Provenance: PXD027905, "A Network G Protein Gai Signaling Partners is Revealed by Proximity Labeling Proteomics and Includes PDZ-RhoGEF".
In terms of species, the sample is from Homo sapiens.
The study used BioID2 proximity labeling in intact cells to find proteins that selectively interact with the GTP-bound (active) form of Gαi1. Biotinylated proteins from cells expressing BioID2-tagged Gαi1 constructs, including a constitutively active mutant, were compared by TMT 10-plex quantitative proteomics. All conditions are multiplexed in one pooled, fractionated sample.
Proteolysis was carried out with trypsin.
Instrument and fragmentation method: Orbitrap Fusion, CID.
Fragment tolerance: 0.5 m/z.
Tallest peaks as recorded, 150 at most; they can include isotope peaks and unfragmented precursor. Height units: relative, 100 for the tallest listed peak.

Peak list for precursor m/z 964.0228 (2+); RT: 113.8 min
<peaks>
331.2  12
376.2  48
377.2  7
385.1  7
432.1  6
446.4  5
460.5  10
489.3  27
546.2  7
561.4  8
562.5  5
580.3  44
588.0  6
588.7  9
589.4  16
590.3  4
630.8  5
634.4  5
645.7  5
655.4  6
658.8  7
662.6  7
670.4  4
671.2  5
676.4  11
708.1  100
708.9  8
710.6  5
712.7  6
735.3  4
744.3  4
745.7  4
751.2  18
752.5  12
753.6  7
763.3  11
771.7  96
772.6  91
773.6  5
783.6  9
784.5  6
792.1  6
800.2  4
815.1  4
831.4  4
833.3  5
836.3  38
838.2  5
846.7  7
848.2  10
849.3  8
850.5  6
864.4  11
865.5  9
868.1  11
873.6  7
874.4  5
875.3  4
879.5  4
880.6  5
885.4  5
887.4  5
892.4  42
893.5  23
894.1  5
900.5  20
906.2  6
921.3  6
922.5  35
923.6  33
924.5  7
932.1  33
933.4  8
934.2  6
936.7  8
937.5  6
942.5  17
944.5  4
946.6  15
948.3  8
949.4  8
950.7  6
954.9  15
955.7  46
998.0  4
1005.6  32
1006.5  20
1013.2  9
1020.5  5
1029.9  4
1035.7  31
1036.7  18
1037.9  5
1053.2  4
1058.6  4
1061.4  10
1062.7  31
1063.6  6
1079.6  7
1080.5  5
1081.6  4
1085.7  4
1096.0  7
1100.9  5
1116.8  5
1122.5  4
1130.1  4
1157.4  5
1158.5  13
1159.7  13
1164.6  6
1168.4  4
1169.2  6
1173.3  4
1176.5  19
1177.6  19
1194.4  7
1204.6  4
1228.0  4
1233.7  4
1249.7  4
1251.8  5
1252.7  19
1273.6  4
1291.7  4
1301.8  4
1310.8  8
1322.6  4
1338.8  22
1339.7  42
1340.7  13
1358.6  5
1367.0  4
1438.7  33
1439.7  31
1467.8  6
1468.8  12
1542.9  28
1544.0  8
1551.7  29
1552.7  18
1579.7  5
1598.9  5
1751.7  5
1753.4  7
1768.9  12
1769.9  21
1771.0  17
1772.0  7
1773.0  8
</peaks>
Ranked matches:
1) (+229.16)-TEESSELGNYVIK(+229.16) (prob. 0.99)
Monoisotopic mass: 1926.0352 Da | Bonds covered: 12 of 12 | Measured neutral mass: 1926.031 Da | Residues whose order the peaks leave open: none
Assigned peaks: y1 at 376.2; b6 at 892.4; b10 at 1339.7; y6 at 922.5; b11 at 1438.7; b7 at 1005.6; y7 at 1035.7; b11 isotope at 1439.7; b8 at 1062.7; b12 at 1551.7; y2 at 489.3; b6 isotope at 893.5; y10 at 1338.8; b7 isotope at 1006.5; b9 at 1176.5; b12 isotope at 1552.7; y7 isotope at 1036.7; b3 at 589.4; p-H2O²⁺ at 954.9; b10 isotope at 1340.7; b9-H2O at 1158.5; b1 at 331.2; b5 at 763.3; b4 at 676.4; a6 at 864.4; b2 at 460.5; a3 at 561.4; y1 isotope at 377.2; b8 isotope at 1063.6; y11 at 1467.8; y9 at 1251.8; y9-H2O at 1233.7; b3 isotope at 590.3; b10-NH3 at 1322.6